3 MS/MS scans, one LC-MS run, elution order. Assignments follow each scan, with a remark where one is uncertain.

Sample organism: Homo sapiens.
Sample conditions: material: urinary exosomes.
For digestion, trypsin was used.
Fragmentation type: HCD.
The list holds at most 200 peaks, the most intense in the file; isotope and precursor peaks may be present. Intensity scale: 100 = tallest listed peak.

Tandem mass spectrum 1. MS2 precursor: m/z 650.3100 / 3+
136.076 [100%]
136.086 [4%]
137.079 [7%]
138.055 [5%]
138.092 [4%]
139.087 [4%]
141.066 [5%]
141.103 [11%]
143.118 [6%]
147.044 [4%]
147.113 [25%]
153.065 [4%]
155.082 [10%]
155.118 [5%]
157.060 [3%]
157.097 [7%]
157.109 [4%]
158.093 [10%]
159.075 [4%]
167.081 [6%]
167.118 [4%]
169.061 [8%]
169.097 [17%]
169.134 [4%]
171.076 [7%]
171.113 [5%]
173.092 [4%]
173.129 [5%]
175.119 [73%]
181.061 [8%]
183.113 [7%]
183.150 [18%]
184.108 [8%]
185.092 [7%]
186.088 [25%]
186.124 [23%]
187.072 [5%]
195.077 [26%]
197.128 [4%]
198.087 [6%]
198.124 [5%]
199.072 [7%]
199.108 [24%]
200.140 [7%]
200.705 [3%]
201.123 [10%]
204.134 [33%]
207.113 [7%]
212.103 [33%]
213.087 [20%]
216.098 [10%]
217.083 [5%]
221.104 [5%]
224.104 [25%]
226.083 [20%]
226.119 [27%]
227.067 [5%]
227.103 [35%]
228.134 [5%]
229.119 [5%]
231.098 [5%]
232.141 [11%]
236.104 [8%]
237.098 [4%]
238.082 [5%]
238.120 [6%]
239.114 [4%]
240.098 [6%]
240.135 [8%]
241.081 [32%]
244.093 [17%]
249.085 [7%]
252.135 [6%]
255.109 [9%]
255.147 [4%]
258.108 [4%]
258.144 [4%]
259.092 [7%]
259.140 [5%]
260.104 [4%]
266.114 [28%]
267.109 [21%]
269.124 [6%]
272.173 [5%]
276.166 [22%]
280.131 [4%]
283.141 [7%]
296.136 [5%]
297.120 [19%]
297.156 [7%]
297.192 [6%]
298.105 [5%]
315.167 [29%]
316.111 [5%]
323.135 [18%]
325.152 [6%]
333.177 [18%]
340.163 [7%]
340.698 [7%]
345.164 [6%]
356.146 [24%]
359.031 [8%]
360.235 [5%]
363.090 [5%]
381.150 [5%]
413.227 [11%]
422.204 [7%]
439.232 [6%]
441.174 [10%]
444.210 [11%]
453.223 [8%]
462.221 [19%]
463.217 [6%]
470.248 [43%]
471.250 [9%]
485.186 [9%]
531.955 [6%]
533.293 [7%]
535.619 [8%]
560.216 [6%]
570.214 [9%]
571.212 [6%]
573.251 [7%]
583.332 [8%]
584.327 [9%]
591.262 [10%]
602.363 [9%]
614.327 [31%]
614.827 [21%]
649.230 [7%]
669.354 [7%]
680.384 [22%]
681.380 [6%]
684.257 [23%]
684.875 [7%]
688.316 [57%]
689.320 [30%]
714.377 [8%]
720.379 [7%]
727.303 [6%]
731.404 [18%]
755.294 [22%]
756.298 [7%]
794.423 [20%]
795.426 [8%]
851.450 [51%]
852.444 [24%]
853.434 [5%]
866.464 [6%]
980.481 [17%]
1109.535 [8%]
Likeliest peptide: NPAGVSQ(+0.98)GQEEGGGPLGHTR, toss-up, 45%; alternatively NPAGVSQGQ(+0.98)EEGGGPLGHTR, toss-up, 45%; alternatively NPAGVSQGQEEGGGPLGHTR selected as M+1, long shot, 10%
Protein: von Willebrand factor A domain-containing protein 7 (VWA7, Q9Y334)
Labelled peaks under the best match:
- 157.11: y1-H2O
- 158.09: y1-NH3
- 175.12: y1
- 184.11: a2
- 195.08: b2-NH3
- 212.10: b2
- 226.08: int. EGG-H2O
- 226.12: int. PAG
- 228.13: int. AGV
- 244.09: int. EGG
- 255.15: a3
- 259.14: y2-NH3
- 266.11: b3-NH3
- 269.12: int. GGGP
- 276.17: y2
- 283.14: b3
- 296.14: int. GHT
- 315.17: int. AGVS
- 323.14: b4-NH3
- 340.16: b4
- 340.70: y6^2
- 413.23: y3
- 422.20: b5-NH3
- 439.23: b5
- 453.22: y4-NH3
- 470.25: y4
- 471.25: y4+i
- 583.33: y5
- 680.38: y6
- 720.38: y7-NH3
- 794.42: y8
- 795.43: y8+i
- 851.45: y9
- 980.48: y10
- 1109.54: y11
Probable second peptide in the scan: SSEHENAYENVPEEEGK [z=3] - y1 147.11, y2 204.13, y3 333.18, b4 441.17, y4 462.22, b5 570.21, y5 591.26, b6 684.26, y6 688.32, b7 755.29

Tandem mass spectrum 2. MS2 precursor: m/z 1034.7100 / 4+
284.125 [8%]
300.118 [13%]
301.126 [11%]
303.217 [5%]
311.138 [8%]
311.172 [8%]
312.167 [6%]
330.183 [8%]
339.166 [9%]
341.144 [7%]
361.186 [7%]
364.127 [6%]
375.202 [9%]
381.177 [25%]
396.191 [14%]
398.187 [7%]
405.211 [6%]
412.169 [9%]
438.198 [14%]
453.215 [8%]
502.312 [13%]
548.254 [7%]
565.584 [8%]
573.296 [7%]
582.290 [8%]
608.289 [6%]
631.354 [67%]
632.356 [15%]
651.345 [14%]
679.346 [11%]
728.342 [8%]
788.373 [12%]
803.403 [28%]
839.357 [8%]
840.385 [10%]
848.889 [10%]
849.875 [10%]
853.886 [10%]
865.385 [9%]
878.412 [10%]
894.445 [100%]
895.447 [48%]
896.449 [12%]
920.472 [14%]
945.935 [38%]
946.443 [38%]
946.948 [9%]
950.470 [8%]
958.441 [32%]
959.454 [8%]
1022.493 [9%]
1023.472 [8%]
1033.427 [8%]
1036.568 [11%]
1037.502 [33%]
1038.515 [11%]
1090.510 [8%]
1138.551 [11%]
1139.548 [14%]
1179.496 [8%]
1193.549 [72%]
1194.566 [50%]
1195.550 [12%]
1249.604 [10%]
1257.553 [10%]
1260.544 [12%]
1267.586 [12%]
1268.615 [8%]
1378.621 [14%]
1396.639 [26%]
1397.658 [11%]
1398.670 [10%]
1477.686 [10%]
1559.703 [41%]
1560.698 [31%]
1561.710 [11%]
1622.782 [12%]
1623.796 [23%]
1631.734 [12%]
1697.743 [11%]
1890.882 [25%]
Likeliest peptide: FQVSVINENHESSAAADDNTDPPHYEETSFGDEAQKR selected as M+1, toss-up, 60%; alternatively FQVSVINEN(+0.98)HESSAAADDNTDPPHYEETSFGDEAQKR, long shot, 10%; alternatively FQVSVIN(+0.98)ENHESSAAADDNTDPPHYEETSFGDEAQKR, long shot, 10%; alternatively FQVSVINENHESSAAADDN(+0.98)TDPPHYEETSFGDEAQKR, long shot, 10%
Protein: Solute carrier family 12 member 1 (SLC12A1, Q13621)
Labelled peaks under the best match:
- 303.22: y2
- 375.20: b3
- 502.31: y4
- 631.35: y5
- 632.36: y5+i
- 803.40: y7
- 848.89: y14^2
- 945.94: y16^2
- 946.44: y16^2+i
- 946.95: y16^2+2i
- 950.47: y8
- 1037.50: y9
- 1138.55: y10
- 1139.55: y10+i
- 1267.59: y11
- 1378.62: y12-H2O
- 1396.64: y12
- 1559.70: y13
- 1560.70: y13+i
- 1561.71: y13+2i
- 1890.88: y16

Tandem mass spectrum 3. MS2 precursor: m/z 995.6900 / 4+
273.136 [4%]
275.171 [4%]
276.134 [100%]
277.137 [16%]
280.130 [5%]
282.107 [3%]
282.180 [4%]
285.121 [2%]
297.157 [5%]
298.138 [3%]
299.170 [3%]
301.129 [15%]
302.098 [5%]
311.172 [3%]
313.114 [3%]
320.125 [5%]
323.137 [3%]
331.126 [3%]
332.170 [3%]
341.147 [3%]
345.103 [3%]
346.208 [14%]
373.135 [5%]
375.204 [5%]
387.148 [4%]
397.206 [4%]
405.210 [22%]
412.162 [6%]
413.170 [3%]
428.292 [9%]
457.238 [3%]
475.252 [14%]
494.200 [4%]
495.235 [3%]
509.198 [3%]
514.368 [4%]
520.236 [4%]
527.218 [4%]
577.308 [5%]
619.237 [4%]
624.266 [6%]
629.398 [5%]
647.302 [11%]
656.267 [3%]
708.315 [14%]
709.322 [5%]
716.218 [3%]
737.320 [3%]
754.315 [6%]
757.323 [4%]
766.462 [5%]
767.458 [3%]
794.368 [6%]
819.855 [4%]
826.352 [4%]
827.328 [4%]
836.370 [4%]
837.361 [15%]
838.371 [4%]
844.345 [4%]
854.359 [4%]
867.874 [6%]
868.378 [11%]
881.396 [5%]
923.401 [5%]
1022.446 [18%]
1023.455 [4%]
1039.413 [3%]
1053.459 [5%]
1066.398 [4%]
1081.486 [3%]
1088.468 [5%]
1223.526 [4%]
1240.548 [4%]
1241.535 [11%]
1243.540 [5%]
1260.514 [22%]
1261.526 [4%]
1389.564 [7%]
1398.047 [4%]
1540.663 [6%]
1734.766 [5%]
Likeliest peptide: FQVSVINENHESSAAADDNTDPPHYEETSFGDEAQK selected as M+1, likely, 80%
Labelled peaks:
- 275.17: y2
- 276.13: b2
- 277.14: b2+i
- 302.10: int. ADD
- 313.11: int. DNT-H2O
- 320.13: int. FGD
- 331.13: int. DNT
- 332.17: int. PPH
- 345.10: int. DDN
- 346.21: y3
- 373.14: int. AADD
- 375.20: b3
- 457.24: y4-H2O
- 475.25: y4
- 495.24: int. PPHY
- 647.30: y6
- 656.27: int. PHYEE
- 794.37: y7
- 867.87: y15^2
- 868.38: y15^2+i
- 881.40: y8
- 1223.53: y11-NH3
- 1240.55: y11
- 1540.66: y13
- 1734.77: y15